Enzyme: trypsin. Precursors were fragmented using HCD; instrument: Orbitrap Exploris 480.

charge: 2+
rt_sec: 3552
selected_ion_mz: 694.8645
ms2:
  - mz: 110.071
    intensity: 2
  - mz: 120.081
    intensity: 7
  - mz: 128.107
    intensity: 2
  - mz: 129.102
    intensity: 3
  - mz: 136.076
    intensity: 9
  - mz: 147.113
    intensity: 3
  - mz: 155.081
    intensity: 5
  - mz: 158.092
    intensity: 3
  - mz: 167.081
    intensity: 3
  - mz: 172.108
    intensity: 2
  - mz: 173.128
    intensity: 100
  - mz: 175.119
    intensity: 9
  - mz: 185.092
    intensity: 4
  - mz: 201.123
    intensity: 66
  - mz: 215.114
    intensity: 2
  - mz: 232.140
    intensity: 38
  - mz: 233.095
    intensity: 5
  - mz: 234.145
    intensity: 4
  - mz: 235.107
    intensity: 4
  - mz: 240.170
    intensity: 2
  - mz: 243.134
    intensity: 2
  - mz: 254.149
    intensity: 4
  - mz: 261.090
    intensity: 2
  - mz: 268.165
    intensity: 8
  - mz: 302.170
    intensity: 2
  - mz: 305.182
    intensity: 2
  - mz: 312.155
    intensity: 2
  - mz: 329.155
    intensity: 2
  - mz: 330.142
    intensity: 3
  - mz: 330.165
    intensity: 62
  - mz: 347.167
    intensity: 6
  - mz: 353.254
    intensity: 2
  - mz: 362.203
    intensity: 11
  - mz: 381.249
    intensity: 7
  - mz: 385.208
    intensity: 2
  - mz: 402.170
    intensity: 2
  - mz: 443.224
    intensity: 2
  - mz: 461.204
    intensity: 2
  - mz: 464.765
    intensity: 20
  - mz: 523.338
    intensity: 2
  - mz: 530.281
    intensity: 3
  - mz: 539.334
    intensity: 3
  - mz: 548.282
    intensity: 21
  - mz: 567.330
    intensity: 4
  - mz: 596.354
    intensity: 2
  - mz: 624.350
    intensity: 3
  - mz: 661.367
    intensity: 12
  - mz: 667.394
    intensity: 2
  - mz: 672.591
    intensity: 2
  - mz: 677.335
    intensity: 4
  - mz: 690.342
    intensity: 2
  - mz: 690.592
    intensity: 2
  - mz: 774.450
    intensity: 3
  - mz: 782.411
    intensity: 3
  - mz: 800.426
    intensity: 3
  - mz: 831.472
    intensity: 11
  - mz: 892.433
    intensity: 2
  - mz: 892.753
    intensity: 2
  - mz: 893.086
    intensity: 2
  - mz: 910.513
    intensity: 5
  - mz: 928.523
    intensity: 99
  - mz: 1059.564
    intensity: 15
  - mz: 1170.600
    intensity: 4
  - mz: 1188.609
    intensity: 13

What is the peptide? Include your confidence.
SIEMPGLLWGASK
Probability correct: 99%

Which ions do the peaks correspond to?
129.102 y1-H2O
147.113 y1
155.081 PG internal
173.128 a2
201.123 b2
233.095 EM-CO internal
234.145 y2
243.134 IE internal
261.090 EM internal
268.165 PGL internal
302.170 a3
305.182 y3
312.155 b3-H2O
330.165 b3
362.203 y4
381.249 PGLL internal
461.204 b4
464.765 y9++
530.281 y10++
548.282 y5
567.330 PGLLW internal
624.350 PGLLWG internal
661.367 y6
774.450 y7
831.472 y8
910.513 y9-H2O
928.523 y9
1059.564 y10
1170.600 y11-H2O
1188.609 y11

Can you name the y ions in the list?
y1, y2, y3, y4, y5, y6, y7, y8, y9, y10 and y11.

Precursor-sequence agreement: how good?
Error -1.8 ppm vs. calculated m/z 694.8658.

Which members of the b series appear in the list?
b2, b3 and b4.

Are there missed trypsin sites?
None.